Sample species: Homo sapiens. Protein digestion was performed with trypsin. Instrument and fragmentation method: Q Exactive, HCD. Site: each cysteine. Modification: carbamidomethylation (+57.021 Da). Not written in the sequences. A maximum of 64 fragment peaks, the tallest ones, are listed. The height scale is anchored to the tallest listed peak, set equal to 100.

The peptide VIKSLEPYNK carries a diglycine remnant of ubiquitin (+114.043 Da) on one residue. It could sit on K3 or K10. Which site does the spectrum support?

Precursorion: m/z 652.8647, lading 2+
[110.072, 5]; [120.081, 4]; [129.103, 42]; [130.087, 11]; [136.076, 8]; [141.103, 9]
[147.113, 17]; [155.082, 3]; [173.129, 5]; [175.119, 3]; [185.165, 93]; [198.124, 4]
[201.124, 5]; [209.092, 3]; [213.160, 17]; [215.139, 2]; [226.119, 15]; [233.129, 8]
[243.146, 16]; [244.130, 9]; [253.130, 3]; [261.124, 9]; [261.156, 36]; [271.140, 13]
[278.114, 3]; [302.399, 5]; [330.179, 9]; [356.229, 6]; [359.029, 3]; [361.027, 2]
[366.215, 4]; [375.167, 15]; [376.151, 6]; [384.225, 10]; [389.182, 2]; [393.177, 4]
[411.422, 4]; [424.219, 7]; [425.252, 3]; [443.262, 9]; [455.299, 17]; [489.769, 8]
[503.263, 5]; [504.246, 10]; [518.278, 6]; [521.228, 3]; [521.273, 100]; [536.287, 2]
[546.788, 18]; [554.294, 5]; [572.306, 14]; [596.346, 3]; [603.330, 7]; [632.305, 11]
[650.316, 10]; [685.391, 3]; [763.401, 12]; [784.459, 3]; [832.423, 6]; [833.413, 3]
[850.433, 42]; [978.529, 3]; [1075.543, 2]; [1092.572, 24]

The site is K3, that is, VIK[GG]SLEPYNK. The site that agrees with b3 at 455.299, y4 at 521.273 and y7 at 850.433 is K3 and not K10.

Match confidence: 99%
Ions assigned: 129.103 [y1-H2O]; 130.087 [y1-NH3]; 136.076 [Y immonium]; 147.113 [y1]; 173.129 [internal-SL-CO]; 185.165 [a2]; 201.124 [internal-SL]; 213.160 [b2]; 233.129 [internal-PY-CO]; 243.146 [y2-H2O]; 244.130 [y2-NH3]; 261.124 [internal-PY]; 261.156 [y2]; 278.114 [internal-YN]; 330.179 [internal-K[GG]S]; 356.229 [internal-IK[GG]]; 375.167 [internal-PYN]; 424.219 [y3]; 425.252 [internal-IK[GG]S-H2O]; 443.262 [internal-IK[GG]S]; 455.299 [b3]; 503.263 [y4-H2O]; 504.246 [y4-NH3]; 521.273 [y4]; 546.788 [y8 2+]; 572.306 [internal-K[GG]SLE]; 603.330 [y9 2+]; 632.305 [y5-H2O]; 650.316 [y5]; 763.401 [y6]; 784.459 [b6]; 832.423 [y7-H2O]; 833.413 [y7-NH3]; 850.433 [y7]; 1075.543 [y8-NH3]; 1092.572 [y8]